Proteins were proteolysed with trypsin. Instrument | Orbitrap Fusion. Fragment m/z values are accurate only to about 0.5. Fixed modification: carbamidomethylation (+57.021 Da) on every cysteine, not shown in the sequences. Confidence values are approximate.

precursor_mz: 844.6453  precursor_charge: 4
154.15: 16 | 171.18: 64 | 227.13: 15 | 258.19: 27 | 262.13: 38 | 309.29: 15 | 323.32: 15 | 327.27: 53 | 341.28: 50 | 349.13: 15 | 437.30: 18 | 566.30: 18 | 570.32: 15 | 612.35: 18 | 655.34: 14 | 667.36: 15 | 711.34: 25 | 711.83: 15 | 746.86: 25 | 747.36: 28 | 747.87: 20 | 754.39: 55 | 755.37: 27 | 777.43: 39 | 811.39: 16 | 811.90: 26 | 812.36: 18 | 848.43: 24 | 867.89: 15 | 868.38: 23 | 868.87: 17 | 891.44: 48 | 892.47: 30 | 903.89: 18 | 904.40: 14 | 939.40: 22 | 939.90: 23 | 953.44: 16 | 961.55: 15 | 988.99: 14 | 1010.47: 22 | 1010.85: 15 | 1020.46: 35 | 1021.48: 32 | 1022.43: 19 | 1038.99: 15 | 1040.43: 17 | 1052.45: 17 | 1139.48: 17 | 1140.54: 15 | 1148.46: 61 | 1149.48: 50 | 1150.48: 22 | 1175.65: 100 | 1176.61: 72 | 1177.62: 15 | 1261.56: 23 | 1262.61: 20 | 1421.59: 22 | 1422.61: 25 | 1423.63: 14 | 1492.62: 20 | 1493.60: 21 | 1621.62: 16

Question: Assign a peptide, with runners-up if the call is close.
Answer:
1) TCSPIQSSHSSEVVAALEACIQEHSTEYVR | 0.99

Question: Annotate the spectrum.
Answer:
437.30 → y3
566.30 → y4
667.36 → y5
754.39 → y6
891.44 → y7
1020.46 → y8
1148.46 → y9
1261.56 → y10
1421.59 → y11
711.34 → y11^2
1492.62 → y12
746.86 → y12^2
1621.62 → y13
811.39 → y13^2
867.89 → y14^2
939.40 → y16^2
939.90 → y25^3
1038.99 → y28^3
262.13 → b2
349.13 → b3
812.36 → b16-18^2
903.89 → y15^2 or b25^3
755.37 → y6 13C
892.47 → y7 13C
1149.48 → y9 13C
1262.61 → y10 13C
1493.60 → y12 13C